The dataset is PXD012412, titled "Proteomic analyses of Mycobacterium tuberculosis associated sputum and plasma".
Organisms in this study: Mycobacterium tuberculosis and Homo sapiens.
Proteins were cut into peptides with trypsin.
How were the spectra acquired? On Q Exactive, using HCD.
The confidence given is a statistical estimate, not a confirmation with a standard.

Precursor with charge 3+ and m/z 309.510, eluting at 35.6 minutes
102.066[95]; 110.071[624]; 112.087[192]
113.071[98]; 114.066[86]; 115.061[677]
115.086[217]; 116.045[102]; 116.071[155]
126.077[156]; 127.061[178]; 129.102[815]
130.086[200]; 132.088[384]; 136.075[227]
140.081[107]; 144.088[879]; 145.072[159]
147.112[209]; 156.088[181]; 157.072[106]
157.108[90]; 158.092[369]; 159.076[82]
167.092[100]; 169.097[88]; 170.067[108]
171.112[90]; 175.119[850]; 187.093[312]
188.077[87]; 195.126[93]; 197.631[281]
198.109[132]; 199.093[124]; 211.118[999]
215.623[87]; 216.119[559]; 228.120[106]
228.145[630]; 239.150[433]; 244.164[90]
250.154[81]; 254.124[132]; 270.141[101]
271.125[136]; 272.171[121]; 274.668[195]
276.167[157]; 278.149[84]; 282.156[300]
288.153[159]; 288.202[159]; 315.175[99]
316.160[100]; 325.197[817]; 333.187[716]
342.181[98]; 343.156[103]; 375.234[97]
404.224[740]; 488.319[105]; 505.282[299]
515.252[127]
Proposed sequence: ARPPTAGTR, 0.99
Formula: C38H67N15O12; Cleavages seen: 6 of 8; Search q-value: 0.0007; Source protein: Serine protease 57 (PRSS57, Q6UWY2); Location: 148-156; Organism: Homo sapiens; Stretches of unproven order: A1-R2, P4-T5
Assigned peaks: 112.09 immonium R-NH3, 157.11 y1-H2O, 158.09 y1-NH3, 175.12 y1, 211.12 b2-NH3, 228.15 b2, 276.17 y2, 315.18 y3-H2O, 316.16 y3-NH3, 325.20 b3, 333.19 y3, 404.22 y4